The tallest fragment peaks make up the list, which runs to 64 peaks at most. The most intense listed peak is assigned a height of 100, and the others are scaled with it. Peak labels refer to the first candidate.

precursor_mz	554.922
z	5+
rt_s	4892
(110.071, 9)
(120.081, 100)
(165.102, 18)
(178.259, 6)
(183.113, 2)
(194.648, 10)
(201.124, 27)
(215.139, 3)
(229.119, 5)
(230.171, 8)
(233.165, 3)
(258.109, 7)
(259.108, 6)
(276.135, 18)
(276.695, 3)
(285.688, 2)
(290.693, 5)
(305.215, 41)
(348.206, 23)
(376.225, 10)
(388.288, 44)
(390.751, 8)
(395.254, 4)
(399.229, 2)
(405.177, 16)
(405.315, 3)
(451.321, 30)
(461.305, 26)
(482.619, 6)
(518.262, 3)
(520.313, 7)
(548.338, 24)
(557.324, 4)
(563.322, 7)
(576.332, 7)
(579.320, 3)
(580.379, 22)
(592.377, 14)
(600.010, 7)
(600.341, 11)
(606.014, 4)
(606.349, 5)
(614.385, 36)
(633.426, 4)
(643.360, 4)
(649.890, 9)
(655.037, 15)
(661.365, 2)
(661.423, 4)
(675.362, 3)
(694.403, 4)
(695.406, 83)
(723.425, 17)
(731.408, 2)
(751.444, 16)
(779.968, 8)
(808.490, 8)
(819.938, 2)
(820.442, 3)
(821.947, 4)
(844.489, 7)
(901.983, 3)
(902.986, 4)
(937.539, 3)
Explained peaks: 451.32 -> y1, 614.39 -> y2, 751.44 -> y3, 376.23 -> y3^2, 592.38 -> y4^2, 395.25 -> y4^3, 649.89 -> y5^2, 723.43 -> y6^2, 482.62 -> y6^3, 779.97 -> y7^2, 520.31 -> y7^3, 844.49 -> y8^2, 606.01 -> y9^3, 655.04 -> y10^3, 580.38 -> b2, 290.69 -> b2^2, 695.41 -> b3, 348.21 -> b3^2, 808.49 -> b4, 201.12 -> int. DI-CO, 229.12 -> int. DI, 258.11 -> int. QE, 276.14 -> int. FQ, 405.18 -> int. FQE, 518.26 -> int. IFQE, 548.34 -> int. K[TMTpro]D, 661.42 -> int. K[TMTpro]DI, 110.07 -> imm H, 120.08 -> imm F, 305.22 -> tag ion, 606.35 -> y9^3 M+1
Top candidate: FK[TMTpro]DIFQEIFDK[TMTpro]HYK[TMTpro], almost certain, 99%
PTMs: a TMTpro tag on K2, a TMTpro tag on K11 and a TMTpro tag on K14; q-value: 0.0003; Protein: Isocitrate dehydrogenase [NADP], mitochondrial (Idh2, P54071); Position in protein: 262-275; Protein's organism: Mus musculus; Precursor neutral mass: 2769.574 Da

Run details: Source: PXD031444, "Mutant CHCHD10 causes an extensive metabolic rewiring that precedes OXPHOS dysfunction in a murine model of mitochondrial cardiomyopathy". The sample originates from Mus musculus. Experimental condition: material: heart. Enzyme used for proteolysis: trypsin. Instrument: Orbitrap Fusion Lumos, HCD.